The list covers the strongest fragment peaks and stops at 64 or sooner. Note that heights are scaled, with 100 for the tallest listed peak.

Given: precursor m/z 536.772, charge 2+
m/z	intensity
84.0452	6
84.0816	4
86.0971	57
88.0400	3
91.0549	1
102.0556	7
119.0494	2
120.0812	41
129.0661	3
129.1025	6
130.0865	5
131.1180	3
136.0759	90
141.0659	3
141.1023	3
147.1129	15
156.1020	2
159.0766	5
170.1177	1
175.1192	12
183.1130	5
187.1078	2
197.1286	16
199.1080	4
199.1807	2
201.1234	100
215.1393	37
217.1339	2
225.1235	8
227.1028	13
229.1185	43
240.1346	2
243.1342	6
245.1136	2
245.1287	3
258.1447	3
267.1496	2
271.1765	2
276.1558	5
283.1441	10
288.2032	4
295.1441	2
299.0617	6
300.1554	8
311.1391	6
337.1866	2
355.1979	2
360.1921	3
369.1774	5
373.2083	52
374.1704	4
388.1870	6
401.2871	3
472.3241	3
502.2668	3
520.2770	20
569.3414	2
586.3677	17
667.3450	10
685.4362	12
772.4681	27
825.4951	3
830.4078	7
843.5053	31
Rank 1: ELYFFPEK (prob. 99%)
PTMs: none
Formula: C54H73N9O14
Observed mass: 1071.529 Da
Peak assignments:
84.0452	6	immonium E-H2O
84.0816	4	immonium K-NH3
86.0971	57	immonium L/I
88.0400	3	?
91.0549	1	?
102.0556	7	a1
119.0494	2	?
120.0812	41	immonium F
129.0661	3	?
129.1025	6	y1-H2O
130.0865	5	y1-NH3
131.1180	3	?
136.0759	90	immonium Y
141.0659	3	?
141.1023	3	?
147.1129	15	y1
156.1020	2	?
159.0766	5	?
170.1177	1	?
175.1192	12	?
183.1130	5	?
187.1078	2	?
197.1286	16	?
199.1080	4	PE-CO internal
199.1807	2	?
201.1234	100	?
215.1393	37	a2
217.1339	2	FP-CO internal
225.1235	8	b2-H2O
227.1028	13	PE internal
229.1185	43	?
240.1346	2	?
243.1342	6	b2
245.1136	2	?
245.1287	3	FP internal
258.1447	3	y2-H2O
267.1496	2	FF-CO internal
271.1765	2	?
276.1558	5	y2
283.1441	10	YF-CO internal
288.2032	4	?
295.1441	2	FF internal
299.0617	6	?
300.1554	8	?
311.1391	6	YF internal
337.1866	2	?
355.1979	2	y3-H2O
360.1921	3	?
369.1774	5	?
373.2083	52	y3
374.1704	4	FPE internal
388.1870	6	b3-H2O
401.2871	3	?
472.3241	3	?
502.2668	3	y4-H2O
520.2770	20	y4
569.3414	2	?
586.3677	17	?
667.3450	10	y5
685.4362	12	?
772.4681	27	?
825.4951	3	?
830.4078	7	y6
843.5053	31	?
Likely co-fragmented peptide: DLASVNALLR [z=2] - y1 175.1192, b2 229.1185, y2 288.2032, b3 300.1554, y3 401.2871, y4 472.3241, y5 586.3677, y6 685.4362, y7 772.4681, y8 843.5053

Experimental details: Proteins were subjected to digestion with trypsin. Instrument of acquisition: Q Exactive.